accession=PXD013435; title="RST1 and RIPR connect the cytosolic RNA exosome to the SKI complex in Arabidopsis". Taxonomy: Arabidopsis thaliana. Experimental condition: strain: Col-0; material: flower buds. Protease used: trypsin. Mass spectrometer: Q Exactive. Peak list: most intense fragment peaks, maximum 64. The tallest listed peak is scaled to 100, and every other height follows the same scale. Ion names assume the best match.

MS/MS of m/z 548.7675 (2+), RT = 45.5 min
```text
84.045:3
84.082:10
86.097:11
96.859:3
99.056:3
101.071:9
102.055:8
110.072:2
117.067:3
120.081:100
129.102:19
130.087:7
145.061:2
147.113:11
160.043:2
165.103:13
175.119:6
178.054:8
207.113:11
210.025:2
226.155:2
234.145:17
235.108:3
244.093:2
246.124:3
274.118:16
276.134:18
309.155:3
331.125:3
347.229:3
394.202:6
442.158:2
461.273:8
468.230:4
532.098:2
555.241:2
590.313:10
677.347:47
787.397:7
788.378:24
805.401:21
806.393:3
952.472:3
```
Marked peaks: 147.113 y1 +K, 234.145 y2 +S, 347.229 y3 +L, 461.273 y4 +N, 590.313 y5 +E, 677.347 y6 +S, 805.401 y7 +Q, 952.472 y8 +F, 145.061 b2 +GS, 129.102 y1-18, 130.087 y1-17, 787.397 y7-18, 788.378 y7-17, 394.202 y7-18(2+), 468.230 y8-17(2+), 274.118 b3-18, 117.067 a2, 207.113 internal-SF-28, 235.108 internal-SF, 244.093 internal-EN, 276.134 internal-FQ, 331.125 internal-SEN, 84.045 E-18 immonium, 84.082 K-17 immonium, 86.097 L/I immonium, 101.071 Q immonium, 102.055 E immonium, 120.081 F immonium
Assignment: GSFQSENLSK, probability 0.99
Elemental formula: C46H73N13O18
Precursor error: +0.7 ppm
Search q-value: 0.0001
Order taken from the database: G1-S2